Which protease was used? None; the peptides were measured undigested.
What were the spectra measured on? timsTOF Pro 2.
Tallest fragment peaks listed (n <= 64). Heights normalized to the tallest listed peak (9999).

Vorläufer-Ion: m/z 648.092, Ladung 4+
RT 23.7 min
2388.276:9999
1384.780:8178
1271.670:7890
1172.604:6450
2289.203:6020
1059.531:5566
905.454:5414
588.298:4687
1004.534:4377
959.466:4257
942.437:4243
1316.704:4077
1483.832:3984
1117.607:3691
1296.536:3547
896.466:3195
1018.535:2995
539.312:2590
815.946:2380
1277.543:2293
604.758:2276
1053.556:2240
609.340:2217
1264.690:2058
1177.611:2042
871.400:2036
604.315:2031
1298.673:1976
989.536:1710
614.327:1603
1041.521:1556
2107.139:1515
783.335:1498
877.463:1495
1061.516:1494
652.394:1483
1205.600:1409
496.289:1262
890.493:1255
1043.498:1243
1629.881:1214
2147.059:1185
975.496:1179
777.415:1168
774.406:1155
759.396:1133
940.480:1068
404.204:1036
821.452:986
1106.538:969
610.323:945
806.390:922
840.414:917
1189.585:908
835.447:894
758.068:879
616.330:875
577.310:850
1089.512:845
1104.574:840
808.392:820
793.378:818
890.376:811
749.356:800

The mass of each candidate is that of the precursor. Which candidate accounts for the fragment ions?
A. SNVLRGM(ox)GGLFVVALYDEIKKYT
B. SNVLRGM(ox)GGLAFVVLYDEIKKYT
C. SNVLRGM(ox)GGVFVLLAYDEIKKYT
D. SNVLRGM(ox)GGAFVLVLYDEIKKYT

Best fit: D

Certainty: 99%
Fragment assignments: 539.312: y4 | 609.340: b6-H2O | 610.323: b6-NH3 | 652.394: y5 | 774.406: b7 | 815.946: y13++ | 871.400: b9-NH3 | 896.466: y7 | 942.437: b10-NH3 | 959.466: b10 | 1041.521: y8-H2O | 1059.531: y8 | 1089.512: b11-NH3 | 1106.538: b11 | 1172.604: y9 | 1177.611: a12 | 1205.600: b12 | 1271.670: y10 | 1384.780: y11 | 1483.832: y12 | 1629.881: b16-CH4SO | 2289.203: y20 | 2388.276: y21